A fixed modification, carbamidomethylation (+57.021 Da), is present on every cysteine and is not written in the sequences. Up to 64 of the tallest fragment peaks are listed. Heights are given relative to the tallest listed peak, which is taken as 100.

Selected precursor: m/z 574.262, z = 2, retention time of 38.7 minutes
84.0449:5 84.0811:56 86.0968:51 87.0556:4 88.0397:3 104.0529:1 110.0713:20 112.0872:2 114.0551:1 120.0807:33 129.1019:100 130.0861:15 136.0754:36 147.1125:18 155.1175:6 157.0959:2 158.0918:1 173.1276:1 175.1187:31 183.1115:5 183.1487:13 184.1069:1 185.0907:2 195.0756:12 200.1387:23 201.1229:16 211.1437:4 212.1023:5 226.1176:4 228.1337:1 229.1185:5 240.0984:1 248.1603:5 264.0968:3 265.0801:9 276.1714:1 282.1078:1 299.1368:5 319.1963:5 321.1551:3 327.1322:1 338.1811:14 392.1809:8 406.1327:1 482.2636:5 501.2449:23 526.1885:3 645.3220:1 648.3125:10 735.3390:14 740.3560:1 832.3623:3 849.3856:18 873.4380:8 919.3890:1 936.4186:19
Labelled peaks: {"175.12": "y1", "338.18": "y2", "501.24": "y3", "648.31": "y4", "735.34": "y5", "849.39": "y6", "936.42": "y7", "212.10": "b2", "299.14": "b3", "158.09": "y1-NH3", "321.16": "y2-NH3", "832.36": "y6-NH3", "919.39": "y7-NH3", "195.08": "b2-NH3", "282.11": "b3-NH3", "87.06": "a1", "184.11": "a2", "112.09": "R-NH3 immonium", "120.08": "F immonium", "136.08": "Y immonium"}
Peptide: NPSNSFYYR
Confidence: 99%
Mods: none | Molecular formula: C52H70N14O16 | Explained intensity: 37% | Backbone bonds with an ion: 7 of 8 | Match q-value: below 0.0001 | Measured neutral mass: 1146.509 Da | Order taken from the database: N1-P2

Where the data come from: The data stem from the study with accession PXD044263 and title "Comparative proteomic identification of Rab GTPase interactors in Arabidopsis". The origin of the sample is Arabidopsis thaliana. Sample details: strain: Col-0; material: roots; treatment: naphthyl acetic acid; dose: 5 µM; time: 3 days after treatment (17 days growth); medium: 0.3x Murashige and Skoog, 1% sucrose, liquid; extract: anti-GFP co-immunoprecipitation of crosslinked microsomes. Proteins were proteolysed with trypsin. The mass spectrometer used for acquisition was Q Exactive.